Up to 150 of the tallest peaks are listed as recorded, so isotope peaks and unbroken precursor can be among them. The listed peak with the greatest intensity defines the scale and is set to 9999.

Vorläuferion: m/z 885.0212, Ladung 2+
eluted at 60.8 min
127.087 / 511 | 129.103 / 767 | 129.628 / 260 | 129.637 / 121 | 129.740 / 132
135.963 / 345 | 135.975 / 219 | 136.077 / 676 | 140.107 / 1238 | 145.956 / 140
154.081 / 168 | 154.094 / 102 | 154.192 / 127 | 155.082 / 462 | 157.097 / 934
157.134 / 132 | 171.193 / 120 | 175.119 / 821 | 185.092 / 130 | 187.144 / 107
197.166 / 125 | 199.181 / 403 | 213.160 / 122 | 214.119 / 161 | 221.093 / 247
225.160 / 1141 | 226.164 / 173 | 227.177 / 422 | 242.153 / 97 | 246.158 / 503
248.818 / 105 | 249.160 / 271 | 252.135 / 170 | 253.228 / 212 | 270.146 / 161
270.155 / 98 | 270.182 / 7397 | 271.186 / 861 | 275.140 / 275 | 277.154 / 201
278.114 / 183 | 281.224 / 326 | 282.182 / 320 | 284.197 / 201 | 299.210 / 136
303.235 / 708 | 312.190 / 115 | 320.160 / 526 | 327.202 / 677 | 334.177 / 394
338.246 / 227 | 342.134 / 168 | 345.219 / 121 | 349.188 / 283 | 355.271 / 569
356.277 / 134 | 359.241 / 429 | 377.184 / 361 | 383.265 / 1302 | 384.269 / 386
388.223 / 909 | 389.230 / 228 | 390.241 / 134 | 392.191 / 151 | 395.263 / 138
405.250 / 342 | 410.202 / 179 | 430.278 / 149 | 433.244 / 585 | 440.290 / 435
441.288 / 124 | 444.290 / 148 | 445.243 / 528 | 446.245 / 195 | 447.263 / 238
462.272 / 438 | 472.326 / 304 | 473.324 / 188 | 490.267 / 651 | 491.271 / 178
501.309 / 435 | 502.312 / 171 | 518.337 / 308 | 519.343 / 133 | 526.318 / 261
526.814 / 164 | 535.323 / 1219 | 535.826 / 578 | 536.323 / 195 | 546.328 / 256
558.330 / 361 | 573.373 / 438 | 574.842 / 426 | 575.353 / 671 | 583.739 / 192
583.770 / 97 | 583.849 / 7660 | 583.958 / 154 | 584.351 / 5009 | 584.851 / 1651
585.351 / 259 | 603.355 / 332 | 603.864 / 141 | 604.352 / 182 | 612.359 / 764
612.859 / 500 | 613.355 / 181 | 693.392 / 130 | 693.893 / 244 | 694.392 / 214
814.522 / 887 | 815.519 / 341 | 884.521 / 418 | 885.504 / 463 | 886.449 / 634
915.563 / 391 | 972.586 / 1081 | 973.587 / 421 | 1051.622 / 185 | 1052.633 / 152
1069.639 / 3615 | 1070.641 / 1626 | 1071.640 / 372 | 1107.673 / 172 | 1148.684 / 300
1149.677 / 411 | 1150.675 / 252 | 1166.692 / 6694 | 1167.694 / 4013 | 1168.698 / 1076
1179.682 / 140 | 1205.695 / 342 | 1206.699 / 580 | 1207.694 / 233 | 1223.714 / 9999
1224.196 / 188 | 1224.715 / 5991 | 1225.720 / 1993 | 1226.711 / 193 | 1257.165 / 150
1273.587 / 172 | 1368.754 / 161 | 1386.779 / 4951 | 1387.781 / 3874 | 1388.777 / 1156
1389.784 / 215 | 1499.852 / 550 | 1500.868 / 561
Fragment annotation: int GP-CO at 127.087 | a2 at 129.103 | immonium Y at 136.077 | int GP at 155.082 | b2 at 157.097 | y1 at 175.119 | int LL-CO at 199.181 | int VL at 213.160 | int YG at 221.093 | int LL at 227.177 | int GK(+56.03) at 242.153 | y2 at 246.158 | int LY-CO at 249.160 | int GPP at 252.135 | b3 at 270.182 | b3 isotope at 271.186 | int LY at 277.154 | int LYG at 334.177 | a4 at 355.271 | a4 isotope at 356.277 | y3 at 359.241 | b4 at 383.265 | b4 isotope at 384.269 | int LLY at 390.241 | int PPGTG at 410.202 | int LLYG at 447.263 | y4 at 472.326 | a5 at 518.337 | a5 isotope at 519.343 | y10-H2O++ at 526.318 | y10-H2O++ isotope at 526.814 | y10++ at 535.323 | y10++ isotope at 535.826 | y10++ 2nd isotope at 536.323 | b5 at 546.328 | y5 at 573.373 | y11-H2O++ at 574.842 | a6 at 575.353 | y11++ at 583.849 | y11++ isotope at 584.351 | y11++ 2nd isotope at 584.851 | y11++ 3rd isotope at 585.351 | b6 at 603.355 | y12++ at 612.359 | y12++ isotope at 612.859 | y12++ 2nd isotope at 613.355 | y13++ at 693.893 | y13++ isotope at 694.392 | y7 at 814.522 | y7 isotope at 815.519 | y8 at 915.563 | y9 at 972.586 | y9 isotope at 973.587 | y10-H2O at 1051.622 | y10-H2O isotope at 1052.633 | y10 at 1069.639 | y10 isotope at 1070.641 | y10 2nd isotope at 1071.640 | y11-H2O at 1148.684 | y11-H2O isotope at 1149.677 | y11-H2O 2nd isotope at 1150.675 | y11 at 1166.692 | y11 isotope at 1167.694 | y11 2nd isotope at 1168.698 | y12-H2O at 1205.695 | y12 at 1223.714 | y12 isotope at 1224.715 | y12 2nd isotope at 1225.720 | y13 at 1386.779 | y13 isotope at 1387.781 | y13 2nd isotope at 1388.777 | y13 3rd isotope at 1389.784 | y14 at 1499.852 | y14 isotope at 1500.868
Best candidate: GVLLYGPPGTGK(+56.03)TLLAR (90%)
Chemical formula: C82H137N21O22
Monoisotopic mass: 1768.0247 Da
Mass error: +1.8 ppm
Bonds covered: 14 of 16
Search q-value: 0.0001
Source protein: 26S proteasome regulatory subunit 8 (PSMC5, P62195)
Neutral mass: 1768.028 Da
Order taken from the database: G1-V2, G11-K12

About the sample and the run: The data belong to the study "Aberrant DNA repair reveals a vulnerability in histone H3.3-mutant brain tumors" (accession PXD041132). organism=Homo sapiens. Recorded for this sample: strain: U2OS; material: cells (histone gel bands from total extract). The digest was prepared with trypsin. Instrument: Q Exactive HF (fragmentation by HCD).